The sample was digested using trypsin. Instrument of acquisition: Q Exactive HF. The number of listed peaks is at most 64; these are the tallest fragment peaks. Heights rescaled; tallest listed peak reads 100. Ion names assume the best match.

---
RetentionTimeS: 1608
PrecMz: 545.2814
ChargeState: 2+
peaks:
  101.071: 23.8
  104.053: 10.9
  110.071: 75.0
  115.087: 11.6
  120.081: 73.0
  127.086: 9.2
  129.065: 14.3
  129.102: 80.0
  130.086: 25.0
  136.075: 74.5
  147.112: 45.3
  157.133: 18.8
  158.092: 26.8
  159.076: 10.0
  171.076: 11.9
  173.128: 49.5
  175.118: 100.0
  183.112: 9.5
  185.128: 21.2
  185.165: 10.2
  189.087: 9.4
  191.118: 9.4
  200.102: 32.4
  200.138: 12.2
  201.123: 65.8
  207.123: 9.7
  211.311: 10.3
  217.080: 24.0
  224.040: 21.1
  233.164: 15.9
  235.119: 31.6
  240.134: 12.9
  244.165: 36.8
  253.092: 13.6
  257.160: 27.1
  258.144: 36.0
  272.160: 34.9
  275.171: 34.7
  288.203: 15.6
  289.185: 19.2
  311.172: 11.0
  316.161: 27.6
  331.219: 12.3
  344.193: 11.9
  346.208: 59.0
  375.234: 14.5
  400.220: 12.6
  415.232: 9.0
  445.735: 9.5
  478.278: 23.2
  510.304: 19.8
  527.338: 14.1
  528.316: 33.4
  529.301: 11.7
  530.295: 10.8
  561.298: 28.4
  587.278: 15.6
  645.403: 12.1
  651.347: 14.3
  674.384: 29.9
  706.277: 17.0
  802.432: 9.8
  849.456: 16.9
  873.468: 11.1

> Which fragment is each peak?
175.118 y1, 375.234 y3, 561.298 y5, 674.384 y6, 802.432 y7, 873.468 y8, 217.080 b2, 158.092 y1-17, 189.087 a2, 101.071 immonium Q

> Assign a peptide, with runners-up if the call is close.
TDAQIADISR
Certainty: near certain, 99%
Next best: -

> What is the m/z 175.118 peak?
m/z 175.118 is due to y1, that is, the last residue (R), charge 1+.

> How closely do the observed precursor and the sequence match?
Using the theoretical m/z of 545.2804, one obtains an error of +1.9 ppm.